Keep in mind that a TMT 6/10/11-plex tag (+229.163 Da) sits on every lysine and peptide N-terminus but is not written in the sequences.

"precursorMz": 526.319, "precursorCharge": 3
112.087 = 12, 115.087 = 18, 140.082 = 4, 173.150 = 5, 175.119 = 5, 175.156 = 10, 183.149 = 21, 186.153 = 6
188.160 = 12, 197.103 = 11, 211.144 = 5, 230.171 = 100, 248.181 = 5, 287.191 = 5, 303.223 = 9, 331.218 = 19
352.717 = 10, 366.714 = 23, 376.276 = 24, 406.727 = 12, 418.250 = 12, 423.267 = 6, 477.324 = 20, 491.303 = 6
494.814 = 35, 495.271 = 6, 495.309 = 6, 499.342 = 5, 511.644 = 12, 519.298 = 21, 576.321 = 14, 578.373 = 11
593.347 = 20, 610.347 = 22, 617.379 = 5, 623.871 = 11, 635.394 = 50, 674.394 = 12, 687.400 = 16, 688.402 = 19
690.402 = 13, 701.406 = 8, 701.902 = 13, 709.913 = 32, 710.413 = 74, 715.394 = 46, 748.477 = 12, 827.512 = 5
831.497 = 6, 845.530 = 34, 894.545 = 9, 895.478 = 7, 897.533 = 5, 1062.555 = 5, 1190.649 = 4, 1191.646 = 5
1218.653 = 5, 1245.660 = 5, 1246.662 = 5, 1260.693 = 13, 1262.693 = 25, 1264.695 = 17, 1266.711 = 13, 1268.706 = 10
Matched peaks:
y1 +K: 376.28
y2 +T: 477.32
y3 +T: 578.37
y4 +G: 635.39
y5 +L: 748.48
y6 +P: 845.53
y6++: 423.27
y10++: 623.87
b1 +T: 331.22
b2 +S: 418.25
b3 +T: 519.30
b4 +G: 576.32
b5++ +R: 366.71
y4-H2O: 617.38
b5-NH3: 715.39
b6-NH3++: 406.73
a1: 303.22
a3: 491.30
immonium R-NH3: 112.09
cleaved tag: 230.17
Best match: TSTGRPLGTTK
P(correct): 0.99
Alternatives: none found
Mods: only the fixed ones | Bond coverage: 10 of 10 | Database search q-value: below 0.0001 | From protein: UPF0461 protein C5orf24 (C5orf24, Q7Z6I8) | Residues: 104-114 | Precursor neutral mass: 1575.935 Da

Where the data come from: The sample under study is from Homo sapiens. The study asks how homozygous knockout of HBB in the human erythroid progenitor cell line HUDEP2 leads to up-regulation of HBG1/2 (fetal globin). Wild-type and HBB-knockout cells (three biological replicates each) were compared by ATAC-seq, RNA-seq, TMT-labelled proteomics and TiO2-enriched phosphoproteomics. Sample conditions: strain: HUDEP2; material: cells; mixed conditions: wild type and HBB knockout. The digesting enzyme was trypsin. Fragmentation was carried out by HCD, with LTQ Orbitrap as the instrument.